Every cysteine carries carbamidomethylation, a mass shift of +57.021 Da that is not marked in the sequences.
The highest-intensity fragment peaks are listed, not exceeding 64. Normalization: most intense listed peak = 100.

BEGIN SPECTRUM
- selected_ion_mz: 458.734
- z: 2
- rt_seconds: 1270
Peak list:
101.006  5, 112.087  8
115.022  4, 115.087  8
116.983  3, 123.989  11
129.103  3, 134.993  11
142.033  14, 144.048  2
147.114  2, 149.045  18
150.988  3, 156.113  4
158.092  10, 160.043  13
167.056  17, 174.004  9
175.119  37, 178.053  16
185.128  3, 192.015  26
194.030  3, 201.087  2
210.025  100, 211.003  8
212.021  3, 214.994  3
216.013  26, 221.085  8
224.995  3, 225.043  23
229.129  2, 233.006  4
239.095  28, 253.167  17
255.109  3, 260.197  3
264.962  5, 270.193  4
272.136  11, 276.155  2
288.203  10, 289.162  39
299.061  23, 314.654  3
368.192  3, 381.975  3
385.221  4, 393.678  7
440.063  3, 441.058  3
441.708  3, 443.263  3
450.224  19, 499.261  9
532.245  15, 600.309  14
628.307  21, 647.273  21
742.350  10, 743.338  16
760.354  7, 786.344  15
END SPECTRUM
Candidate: IRDNENR - firm, 98%
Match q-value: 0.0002 | Measured neutral mass: 915.453 Da | Residues whose order the peaks leave open: I1-R2
Fragment assignments: 175.119: y1, 289.162: y2, 532.245: y4, 647.273: y5, 270.193: b2, 385.221: b3, 499.261: b4, 628.307: b5, 314.654: b5²⁺, 742.350: b6, 158.092: y1-NH3, 272.136: y2-NH3, 786.344: y6-NH3, 393.678: y6-NH3²⁺, 253.167: b2-NH3, 368.192: b3-NH3, 600.309: a5, 450.224: precursor-NH3²⁺, 112.087: imm R-NH3

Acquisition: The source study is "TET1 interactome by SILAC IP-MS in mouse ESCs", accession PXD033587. Taxonomy: Mus musculus. Sample details: material: embryonic stem cells; silac mix: Tet1 FLAG IP (light) vs empty vector IP (heavy). The digest was prepared with trypsin. Mass spectrometer LTQ Orbitrap Velos, fragmentation HCD.